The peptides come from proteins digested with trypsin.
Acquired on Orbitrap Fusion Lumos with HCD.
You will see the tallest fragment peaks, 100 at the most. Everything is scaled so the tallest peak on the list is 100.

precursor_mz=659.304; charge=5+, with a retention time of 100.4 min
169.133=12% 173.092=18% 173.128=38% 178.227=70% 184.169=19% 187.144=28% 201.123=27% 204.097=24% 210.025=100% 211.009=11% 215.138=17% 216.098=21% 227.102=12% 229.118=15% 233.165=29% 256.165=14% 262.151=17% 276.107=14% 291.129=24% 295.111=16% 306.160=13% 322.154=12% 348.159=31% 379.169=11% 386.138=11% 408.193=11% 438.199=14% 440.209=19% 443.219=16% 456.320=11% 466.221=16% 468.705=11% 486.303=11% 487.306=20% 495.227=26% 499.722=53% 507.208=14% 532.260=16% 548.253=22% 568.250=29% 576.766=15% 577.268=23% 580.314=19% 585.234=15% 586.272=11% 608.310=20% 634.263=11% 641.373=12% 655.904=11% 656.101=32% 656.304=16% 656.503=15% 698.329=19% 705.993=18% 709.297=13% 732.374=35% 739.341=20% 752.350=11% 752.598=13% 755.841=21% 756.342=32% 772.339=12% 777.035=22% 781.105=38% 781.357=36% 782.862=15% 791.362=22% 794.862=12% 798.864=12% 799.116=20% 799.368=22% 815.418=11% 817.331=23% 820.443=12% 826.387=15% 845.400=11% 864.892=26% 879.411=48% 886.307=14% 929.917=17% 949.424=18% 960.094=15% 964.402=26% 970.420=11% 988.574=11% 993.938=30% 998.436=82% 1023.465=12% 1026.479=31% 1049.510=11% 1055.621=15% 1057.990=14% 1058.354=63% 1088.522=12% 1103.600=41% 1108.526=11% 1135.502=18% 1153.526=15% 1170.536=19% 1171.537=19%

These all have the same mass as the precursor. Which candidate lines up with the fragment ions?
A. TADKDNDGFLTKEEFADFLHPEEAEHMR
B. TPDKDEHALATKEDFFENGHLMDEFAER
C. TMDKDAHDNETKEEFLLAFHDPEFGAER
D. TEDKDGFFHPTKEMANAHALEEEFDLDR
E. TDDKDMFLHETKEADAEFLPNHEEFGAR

Choice A, TADKDNDGFLTKEEFADFLHPEEAEHMR.

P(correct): 99%
Fragment annotation: 306.160 is y2 +MR | 443.219 is y3 +H | 322.154 is y5^2 +AE | 772.339 is y6 +E | 998.436 is y8 +PE | 499.722 is y8^2 | 1135.502 is y9 +H | 568.250 is y9^2 | 379.169 is y9^3 | 698.329 is y11^2 +FL | 755.841 is y12^2 +D | 791.362 is y13^2 +A | 864.892 is y14^2 +F | 993.938 is y16^2 +EE | 1057.990 is y17^2 +K | 739.341 is y18^3 +T | 777.035 is y19^3 +L | 173.092 is b2 +TA | 817.331 is b8 | 964.402 is b9 +F | 782.862 is b14^2 | 949.424 is b17^2 +FAD | 655.904 is precursor-17^5 | 656.101 is precursor-17^5 isotope | 656.304 is precursor-17^5 2nd isotope | 656.503 is precursor-17^5 3rd isotope | 756.342 is y12^2 isotope